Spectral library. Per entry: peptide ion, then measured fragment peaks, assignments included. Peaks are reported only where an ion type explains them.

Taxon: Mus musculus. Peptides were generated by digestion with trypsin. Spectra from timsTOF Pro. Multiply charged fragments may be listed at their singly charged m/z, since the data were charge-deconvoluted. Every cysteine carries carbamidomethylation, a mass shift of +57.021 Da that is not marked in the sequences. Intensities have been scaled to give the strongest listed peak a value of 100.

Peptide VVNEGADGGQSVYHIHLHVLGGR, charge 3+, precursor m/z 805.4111
[313.186,5%] = b3
[499.252,3%] = b5
[638.370,6%] = y6
[685.316,4%] = b7
[888.514,8%] = y8
[1487.823,4%] = y13
[1672.901,6%] = y15
[1729.921,22%] = y16
[1844.948,36%] = y17
[1915.987,18%] = y18
[1973.008,61%] = y19
[2085.034,6%] = y20-NH3
[2102.046,25%] = y20
[2199.064,7%] = y21-NH3
[2216.089,100%] = y21
[2298.140,6%] = y22-NH3
[2315.159,4%] = y22
[2316.160,10%] = y22 isotope
[2414.219,84%] = precursor
Confidence in the match: 99%